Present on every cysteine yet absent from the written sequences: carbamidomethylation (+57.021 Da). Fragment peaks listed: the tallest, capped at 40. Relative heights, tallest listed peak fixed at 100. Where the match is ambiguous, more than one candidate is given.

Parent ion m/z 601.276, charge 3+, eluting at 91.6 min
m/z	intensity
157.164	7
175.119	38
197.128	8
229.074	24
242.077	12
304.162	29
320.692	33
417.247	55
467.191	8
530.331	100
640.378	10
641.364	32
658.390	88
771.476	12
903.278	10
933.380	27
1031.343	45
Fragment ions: 175.12 [y1 +R] | 304.16 [y2 +E] | 417.25 [y3 +I] | 530.33 [y4 +I] | 658.39 [y5 +Q] | 771.48 [y6 +I] | 1031.34 [b9] | 640.38 [y5-H2O] | 641.36 [y5-NH3] | 320.69 [y5-H2O 2+] | 242.08 [b3-H3PO4] | 933.38 [b9-H3PO4] | 467.19 [b9-H3PO4 2+]
ID: DGS[Phospho]PDHVDQIQIIER
Estimated confidence: high, 99%
Chemical formula: C72H117N22O30P; Bonds covered: 6 of 14; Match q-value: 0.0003; Source protein: F-BAR domain-containing protein (spv-1, G5EF80); Organism: Caenorhabditis elegans

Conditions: Sample species: Caenorhabditis elegans. The study asks how C. elegans encodes a learned salt concentration, and seeks neuronal targets of the kinase PKC-1. Neuron-specific proteins were biotinylated by pan-neuronal TurboID and enriched with streptavidin. Total and phosphopeptide profiles were then compared between pkc-1 loss-of-function mutants and worms expressing gain-of-function pkc-1 pan-neuronally, in triplicate. Recorded for this sample: material: whole animals, neuronal proteins labelled by TurboID; genotype: pan-neuronal pkc-1(A160E) gain of function; pan-neuronal TurboID; time: young adult; extract: streptavidin-enriched proteins, phosphopeptides. Enzyme used for proteolysis: trypsin. Recorded with HCD fragmentation (instrument: Q Exactive HF).